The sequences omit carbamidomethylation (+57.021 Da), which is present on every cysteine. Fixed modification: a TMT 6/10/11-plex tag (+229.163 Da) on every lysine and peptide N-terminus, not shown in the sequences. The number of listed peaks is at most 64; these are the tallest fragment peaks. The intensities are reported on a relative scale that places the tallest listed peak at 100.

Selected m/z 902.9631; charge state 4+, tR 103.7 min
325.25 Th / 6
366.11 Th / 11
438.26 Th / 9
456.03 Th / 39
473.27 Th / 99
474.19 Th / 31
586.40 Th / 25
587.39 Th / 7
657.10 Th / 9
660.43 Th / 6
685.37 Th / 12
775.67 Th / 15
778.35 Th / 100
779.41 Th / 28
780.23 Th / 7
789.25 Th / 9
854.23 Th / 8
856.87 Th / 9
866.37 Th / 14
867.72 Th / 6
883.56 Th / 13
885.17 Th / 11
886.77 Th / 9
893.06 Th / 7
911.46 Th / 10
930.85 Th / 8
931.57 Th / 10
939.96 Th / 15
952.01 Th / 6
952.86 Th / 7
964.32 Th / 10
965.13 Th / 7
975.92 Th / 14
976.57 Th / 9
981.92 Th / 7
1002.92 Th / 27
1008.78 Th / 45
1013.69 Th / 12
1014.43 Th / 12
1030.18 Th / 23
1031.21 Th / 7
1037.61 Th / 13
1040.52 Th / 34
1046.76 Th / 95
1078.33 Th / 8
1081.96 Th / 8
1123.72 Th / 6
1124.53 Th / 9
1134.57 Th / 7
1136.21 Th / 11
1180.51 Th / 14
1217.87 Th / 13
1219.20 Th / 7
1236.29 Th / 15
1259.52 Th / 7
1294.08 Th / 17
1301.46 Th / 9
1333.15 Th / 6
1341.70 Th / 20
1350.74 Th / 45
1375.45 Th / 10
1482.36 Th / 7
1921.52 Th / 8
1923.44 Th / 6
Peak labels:
* 473.27 = y(2)
* 586.40 = y(3)
* 685.37 = y(4)
* 456.03 = y(6)(2+)
* 775.67 = y(12)(2+)
* 952.01 = y(15)(2+)
* 778.35 = b(5)
* 438.26 = b(6)(2+)
* 660.43 = b(10)(2+)
* 854.23 = b(14)(2+)
* 939.96 = b(16)(2+)
* 1236.29 = b(21)(2+)
* 1294.08 = b(22)(2+)
* 930.85 = b(16)-18(2+)
* 981.92 = b(17)-98(2+)
* 1030.18 = b(18)-98(2+)
* 1301.46 = b(23)-98(2+) or b(10)-18
* 474.19 = y(2) iso1
* 587.39 = y(3) iso1
* 779.41 = b(5) iso1
Best candidate: FSNSIPQSQTGNSETAT[Phospho]PTNVDLPQVIPK [low, 60%]; else FSNSIPQSQTGNSET[Phospho]ATPTNVDLPQVIPK [very low, 10%]; else FSNSIPQSQTGNS[Phospho]ETATPTNVDLPQVIPK [very low, 10%]; else other [very low, 20%]
The doubt is over which residue is modified.
Neutral mass: 3607.823 Da

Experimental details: Sample organism: Homo sapiens. Sample details: strain: HEK293T; material: cells; extract: phosphopeptide enrichment (Fe-NTA); fraction: 1. Proteins were subjected to digestion with trypsin. Run on Orbitrap Fusion Lumos, fragmented with CID. Expect fragment mass errors of up to 0.5 m/z.